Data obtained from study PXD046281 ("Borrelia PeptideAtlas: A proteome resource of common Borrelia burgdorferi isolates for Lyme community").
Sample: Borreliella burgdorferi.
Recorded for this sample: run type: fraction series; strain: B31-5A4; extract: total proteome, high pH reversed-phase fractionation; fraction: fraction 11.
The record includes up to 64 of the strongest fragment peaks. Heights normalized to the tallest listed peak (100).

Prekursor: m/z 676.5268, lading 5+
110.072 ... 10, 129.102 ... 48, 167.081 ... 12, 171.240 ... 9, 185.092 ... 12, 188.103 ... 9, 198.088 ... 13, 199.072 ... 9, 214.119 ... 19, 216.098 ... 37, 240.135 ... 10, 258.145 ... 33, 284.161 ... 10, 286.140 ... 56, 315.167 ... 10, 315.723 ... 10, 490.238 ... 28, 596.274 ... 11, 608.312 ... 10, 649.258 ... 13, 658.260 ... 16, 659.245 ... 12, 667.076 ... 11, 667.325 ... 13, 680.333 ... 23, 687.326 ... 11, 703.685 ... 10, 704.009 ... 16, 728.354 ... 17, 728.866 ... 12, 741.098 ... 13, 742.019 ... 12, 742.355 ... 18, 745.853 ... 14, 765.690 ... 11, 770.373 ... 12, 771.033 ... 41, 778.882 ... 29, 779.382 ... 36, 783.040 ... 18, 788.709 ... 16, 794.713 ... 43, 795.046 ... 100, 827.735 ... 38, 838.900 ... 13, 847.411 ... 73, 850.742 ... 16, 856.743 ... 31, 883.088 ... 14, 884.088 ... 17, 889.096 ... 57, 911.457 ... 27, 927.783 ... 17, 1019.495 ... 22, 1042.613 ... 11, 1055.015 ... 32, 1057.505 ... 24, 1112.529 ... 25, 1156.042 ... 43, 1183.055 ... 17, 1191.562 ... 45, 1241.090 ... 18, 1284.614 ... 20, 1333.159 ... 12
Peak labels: 795.05: y21+++ isotope, 847.41: y14++, 889.10: y24+++, 286.14: b3, 1191.56: y21++, 1156.04: y20++, 794.71: y21+++, 771.03: y20+++, 827.74: y22+++, 216.10: internal-NT, 779.38: y13++ isotope, 258.15: a3, 1055.02: y18++, 856.74: y23+++, 778.88: y13++, 490.24: y4, 911.46: y15++, 1112.53: y19++, 1057.51: y9, 1284.61: y23++, 214.12: internal-VN, 1241.09: y22++, 742.36: y19+++ isotope, 1183.06: y21-NH3++, 728.35: y12++, 704.01: y18+++ isotope, 198.09: internal-NT-H2O, 838.90: y14-NH3++, 185.09: internal-PS, 770.37: y13-NH3++, 167.08: internal-PS-H2O, 742.02: y19+++, 728.87: y12++ isotope, 110.07: imm H, 315.17: internal-VNT, 284.16: internal-PSV, 703.69: y18+++, 188.10: internal-NT-CO
Candidate peptides:
#1 DGIVNTNPSVASDASEKHTNRQPQQVN[+0.9840]NNSR (75%)
#2 DGIVNTNPSVASDASEKHTNRQPQ[+0.9840]QVNNNSR (5%)
#3 DGIVNTNPSVASDASEKHTNRQPQQ[+0.9840]VNNNSR (5%)
#4 DGIVNTNPSVASDASEKHTNRQPQQVNN[+0.9840]NSR (5%)
Precursor neutral mass: 3377.598 Da